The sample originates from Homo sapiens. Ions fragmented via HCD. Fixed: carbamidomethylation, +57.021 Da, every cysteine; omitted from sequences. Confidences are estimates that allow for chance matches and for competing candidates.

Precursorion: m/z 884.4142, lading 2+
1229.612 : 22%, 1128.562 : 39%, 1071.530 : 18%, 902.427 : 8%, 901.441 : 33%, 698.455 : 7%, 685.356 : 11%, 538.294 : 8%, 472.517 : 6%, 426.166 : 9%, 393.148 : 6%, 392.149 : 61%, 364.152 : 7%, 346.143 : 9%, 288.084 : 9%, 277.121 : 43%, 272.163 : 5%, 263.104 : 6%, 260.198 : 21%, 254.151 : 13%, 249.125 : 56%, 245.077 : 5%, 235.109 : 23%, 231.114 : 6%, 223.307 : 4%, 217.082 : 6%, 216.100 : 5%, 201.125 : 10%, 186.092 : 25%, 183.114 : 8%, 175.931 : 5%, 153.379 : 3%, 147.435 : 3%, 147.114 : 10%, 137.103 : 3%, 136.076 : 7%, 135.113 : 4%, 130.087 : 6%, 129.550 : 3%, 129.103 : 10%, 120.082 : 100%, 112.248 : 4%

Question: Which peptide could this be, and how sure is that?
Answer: FEDFTGGISEFYDLK
Conf.: 99%

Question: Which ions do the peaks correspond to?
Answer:
120.08	imm F
129.10	y1-H2O
130.09	y1-NH3
136.08	imm Y
147.11	y1
183.11	int(IS-H2O)
201.13	int(IS)
216.10	int(TGG)
217.08	int(SE)
235.11	int(DF-CO)
245.08	int(ED)
249.13	a2
260.20	y2
263.10	int(DF)
277.12	b2
364.15	a3
392.15	b3
426.17	int(FYD)
538.29	y4
685.36	y5
901.44	y7
1071.53	y9
1128.56	y10
1229.61	y11

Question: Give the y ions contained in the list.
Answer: y1, y2, y4, y5, y7, y9, y10 and y11.